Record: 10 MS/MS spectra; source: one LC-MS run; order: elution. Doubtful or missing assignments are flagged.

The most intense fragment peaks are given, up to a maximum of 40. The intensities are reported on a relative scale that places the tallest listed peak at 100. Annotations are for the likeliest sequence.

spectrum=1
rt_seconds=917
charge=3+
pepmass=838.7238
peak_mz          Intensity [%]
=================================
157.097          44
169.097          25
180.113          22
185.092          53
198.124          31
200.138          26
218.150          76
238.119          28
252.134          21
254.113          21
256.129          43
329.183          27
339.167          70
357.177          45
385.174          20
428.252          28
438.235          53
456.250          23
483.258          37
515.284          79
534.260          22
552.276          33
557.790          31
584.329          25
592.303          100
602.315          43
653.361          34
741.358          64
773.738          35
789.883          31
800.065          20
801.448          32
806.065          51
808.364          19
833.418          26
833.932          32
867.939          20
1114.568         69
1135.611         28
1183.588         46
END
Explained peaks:
y2: 218.150
y10²⁺: 602.315
b5: 483.258
y3-H2O: 329.183
y2-H2O: 200.138
b2: 169.097
Call: APEGKWSC(cam)PHC(cam)EKEGVQWEAK isolated at M+1 [50%]
Precursor neutral mass: 2513.150 Da (M+1 peak)

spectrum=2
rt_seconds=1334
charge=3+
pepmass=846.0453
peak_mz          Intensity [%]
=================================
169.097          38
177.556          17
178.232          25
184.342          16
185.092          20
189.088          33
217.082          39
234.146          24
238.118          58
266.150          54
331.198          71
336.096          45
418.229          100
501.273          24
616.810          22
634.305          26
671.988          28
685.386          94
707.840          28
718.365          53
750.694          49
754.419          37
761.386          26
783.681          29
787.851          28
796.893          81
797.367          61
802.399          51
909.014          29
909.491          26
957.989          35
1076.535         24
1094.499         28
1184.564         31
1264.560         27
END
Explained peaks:
y4: 418.229
y7: 685.386
y3: 331.198
internal-PAS(ph): 336.096
y8-H3PO4: 754.419
y19-H3PO4²⁺: 957.989
b2: 189.088
y15²⁺: 761.386
y2: 234.146
Call: STPAS(ph)PVQS(ph)PSKAGTKS(ph)PAVSPSK [75%]
Precursor neutral mass: 2535.114 Da

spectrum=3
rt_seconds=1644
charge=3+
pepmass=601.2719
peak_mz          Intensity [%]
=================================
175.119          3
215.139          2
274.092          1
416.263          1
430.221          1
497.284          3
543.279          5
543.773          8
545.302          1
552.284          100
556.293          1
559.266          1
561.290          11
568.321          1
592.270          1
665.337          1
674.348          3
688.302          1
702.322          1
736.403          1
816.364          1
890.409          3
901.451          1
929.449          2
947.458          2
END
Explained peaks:
y1: 175.119
y8: 890.409
y6: 702.322
Call: S(ph)QSLTNSLSTSDTSHR isolated at M+1 [15%] / SQS(ph)LTNSLSTSDTSHR isolated at M+1 [10%] / SQSLTNS(ph)LSTSDTSHR isolated at M+1 [5%] / SQSLT(ph)NSLSTSDTSHR isolated at M+1 [5%]
The fragments leave the site open.
Precursor neutral mass: 1800.794 Da (M+1 peak)

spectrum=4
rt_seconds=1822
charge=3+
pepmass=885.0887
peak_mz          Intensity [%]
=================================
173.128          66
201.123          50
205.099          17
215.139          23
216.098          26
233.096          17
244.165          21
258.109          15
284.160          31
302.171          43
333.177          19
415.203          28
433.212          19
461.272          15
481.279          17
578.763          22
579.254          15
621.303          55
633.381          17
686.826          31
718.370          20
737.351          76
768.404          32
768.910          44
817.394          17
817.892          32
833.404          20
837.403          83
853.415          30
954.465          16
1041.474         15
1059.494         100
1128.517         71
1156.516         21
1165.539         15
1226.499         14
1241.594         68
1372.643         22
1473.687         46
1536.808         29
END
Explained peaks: nothing assigned
Call: no confident match
Precursor neutral mass: 2652.244 Da

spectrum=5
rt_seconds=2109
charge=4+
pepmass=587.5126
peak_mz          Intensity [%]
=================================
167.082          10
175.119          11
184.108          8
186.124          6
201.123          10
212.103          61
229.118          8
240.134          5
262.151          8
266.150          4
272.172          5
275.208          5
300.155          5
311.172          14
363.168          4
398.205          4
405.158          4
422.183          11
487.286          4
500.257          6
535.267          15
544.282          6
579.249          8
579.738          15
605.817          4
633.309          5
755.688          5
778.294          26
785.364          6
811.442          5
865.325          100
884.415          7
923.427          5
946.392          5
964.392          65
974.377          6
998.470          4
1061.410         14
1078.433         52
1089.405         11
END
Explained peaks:
y1: 175.119
y17²⁺: 884.415
y4: 500.257
b3-H2O: 240.134
y7: 811.442
Call: ASVGS(ph)PGGSSEAHMAEPTLSTHR isolated at M+1 [25%] / AS(ph)VGSPGGSSEAHMAEPTLSTHR isolated at M+1 [10%]
The fragments leave the site open.
Precursor neutral mass: 2346.021 Da (M+1 peak)

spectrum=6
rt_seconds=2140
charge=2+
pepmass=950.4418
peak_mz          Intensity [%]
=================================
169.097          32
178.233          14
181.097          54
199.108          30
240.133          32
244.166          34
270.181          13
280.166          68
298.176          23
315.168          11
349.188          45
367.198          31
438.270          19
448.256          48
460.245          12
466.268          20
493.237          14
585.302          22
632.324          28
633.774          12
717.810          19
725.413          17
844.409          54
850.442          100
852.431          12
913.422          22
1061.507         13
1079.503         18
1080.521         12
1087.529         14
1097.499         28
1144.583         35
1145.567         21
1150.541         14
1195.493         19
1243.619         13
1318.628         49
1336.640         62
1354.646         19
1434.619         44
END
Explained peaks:
internal-PTV-H2O: 280.166
y14-H3PO4: 1336.640
internal-PT-H2O: 181.097
y8: 844.409
b5-H2O: 448.256
b4-H2O: 349.188
y14: 1434.619
y2: 244.166
internal-PAA: 240.133
b2: 169.097
b4: 367.198
internal-PT: 199.108
y11-H3PO4: 1097.499
y6: 632.324
internal-PTV: 298.176
y9-H3PO4: 913.422
b5: 466.268
y14²⁺: 717.810
a5: 438.270
y11: 1195.493
y4: 460.245
y12²⁺: 633.774
Call: PAPTVPAAPSS(ph)PDATSEPK [95%] / PAPTVPAAPS(ph)SPDATSEPK [5%]
The fragments leave the site open.
Cleavages seen: 9 of 18
Precursor neutral mass: 1898.869 Da

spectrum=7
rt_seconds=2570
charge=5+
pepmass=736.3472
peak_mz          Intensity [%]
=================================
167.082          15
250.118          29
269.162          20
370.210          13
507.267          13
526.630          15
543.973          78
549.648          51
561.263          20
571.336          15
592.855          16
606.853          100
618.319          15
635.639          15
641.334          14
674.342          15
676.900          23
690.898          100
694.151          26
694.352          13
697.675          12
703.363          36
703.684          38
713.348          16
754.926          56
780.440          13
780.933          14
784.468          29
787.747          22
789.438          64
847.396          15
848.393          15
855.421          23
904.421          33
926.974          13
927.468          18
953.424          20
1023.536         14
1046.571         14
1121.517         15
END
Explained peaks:
b12²⁺: 606.853
b14²⁺: 690.898
b16-H3PO4²⁺: 789.438
b15²⁺: 754.926
y17-H3PO4²⁺: 904.421
y10²⁺: 561.263
y2: 269.162
b18-NH3²⁺ iso1: 927.468
y10: 1121.517
b11²⁺: 571.336
y10-H3PO4: 1023.536
b18-NH3²⁺: 926.974
y4: 507.267
b4: 370.210
Call: AQGIRPRPPPAAPAQS(ph)PPQS(ph)PAHSPPGS(ph)PVHTHI [65%] / AQGIRPRPPPAAPAQS(ph)PPQSPAHS(ph)PPGS(ph)PVHTHI [25%]
The fragments leave the site open.
Precursor neutral mass: 3676.700 Da

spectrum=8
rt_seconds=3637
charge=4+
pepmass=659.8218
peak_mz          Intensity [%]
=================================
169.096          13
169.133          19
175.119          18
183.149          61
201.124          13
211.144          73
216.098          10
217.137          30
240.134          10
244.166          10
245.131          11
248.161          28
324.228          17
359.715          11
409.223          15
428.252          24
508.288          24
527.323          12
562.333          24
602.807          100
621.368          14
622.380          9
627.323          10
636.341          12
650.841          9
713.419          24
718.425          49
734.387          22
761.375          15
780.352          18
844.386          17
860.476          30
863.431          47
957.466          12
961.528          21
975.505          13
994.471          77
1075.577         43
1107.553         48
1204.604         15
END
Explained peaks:
y6: 718.425
y4: 508.288
y1: 175.119
b14²⁺: 780.352
b15²⁺: 844.386
y3: 409.223
y5: 621.368
y6²⁺: 359.715
b3: 216.098
Call: SGAQTPKS(ph)PPEHYVQETPLVFSR isolated at M+1 [35%] / SGAQTPKSPPEHY(ph)VQETPLVFSR isolated at M+1 [25%] / SGAQT(ph)PKSPPEHYVQETPLVFSR isolated at M+1 [20%]
The fragments leave the site open.
Precursor neutral mass: 2635.258 Da (M+1 peak)

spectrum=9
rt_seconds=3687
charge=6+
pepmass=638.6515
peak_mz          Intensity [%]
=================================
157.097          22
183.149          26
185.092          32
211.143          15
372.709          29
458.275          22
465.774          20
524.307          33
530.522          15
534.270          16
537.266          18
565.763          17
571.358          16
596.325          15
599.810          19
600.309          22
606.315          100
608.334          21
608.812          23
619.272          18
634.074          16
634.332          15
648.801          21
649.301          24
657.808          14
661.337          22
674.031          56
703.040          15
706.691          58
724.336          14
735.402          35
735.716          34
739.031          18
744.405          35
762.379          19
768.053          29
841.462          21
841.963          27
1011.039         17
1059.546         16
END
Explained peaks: nothing assigned
Call: not identified
Precursor neutral mass: 3825.865 Da

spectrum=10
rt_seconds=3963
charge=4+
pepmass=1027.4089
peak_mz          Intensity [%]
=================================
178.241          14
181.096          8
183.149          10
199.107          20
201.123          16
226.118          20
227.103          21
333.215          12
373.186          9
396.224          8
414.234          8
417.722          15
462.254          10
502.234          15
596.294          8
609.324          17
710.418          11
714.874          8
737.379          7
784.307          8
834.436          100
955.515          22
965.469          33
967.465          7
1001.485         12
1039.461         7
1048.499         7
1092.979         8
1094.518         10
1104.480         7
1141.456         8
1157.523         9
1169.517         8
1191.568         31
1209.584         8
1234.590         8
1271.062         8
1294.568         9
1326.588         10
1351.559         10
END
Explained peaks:
y7: 834.436
y8: 965.469
y10: 1191.568
internal-PE: 227.103
internal-PQ: 226.118
b4-NH3²⁺: 199.107
y5: 609.324
a2: 201.123
y7²⁺: 417.722
y3: 333.215
y9: 1094.518
y4: 462.254
internal-PQF: 373.186
b4: 414.234
y10²⁺: 596.294
b4-H2O: 396.224
y6: 737.379
b10-H3PO4: 1039.461
Call: DLKGPSS(ph)QEDESGGLEDS(ph)PDRGAC(cam)ST(ph)PEMPQFESVK [10%] / DLKGPS(ph)SQEDESGGLEDS(ph)PDRGAC(cam)ST(ph)PEMPQFESVK [10%] / DLKGPSS(ph)QEDESGGLEDS(ph)PDRGAC(cam)S(ph)TPEMPQFESVK [10%] / DLKGPSS(ph)QEDES(ph)GGLEDS(ph)PDRGAC(cam)STPEMPQFESVK [10%]
The fragments leave the site open.
Precursor neutral mass: 4105.606 Da

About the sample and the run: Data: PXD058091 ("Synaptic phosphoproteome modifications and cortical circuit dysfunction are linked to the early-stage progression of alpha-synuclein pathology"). The specimen is from Mus musculus. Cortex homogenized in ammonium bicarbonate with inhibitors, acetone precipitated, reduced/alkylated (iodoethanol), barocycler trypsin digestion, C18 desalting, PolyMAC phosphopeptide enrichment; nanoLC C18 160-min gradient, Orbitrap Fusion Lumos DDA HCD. The sample: strain: C57; material: sensorimotor cortex homogenate; treatment: monomeric alpha-synuclein (control); time: 3 months post-injection; extract: phosphopeptide enrichment (PolyMAC). The digestion used trypsin. The fragmentation method was HCD, and the measurements were made on Orbitrap Fusion Lumos.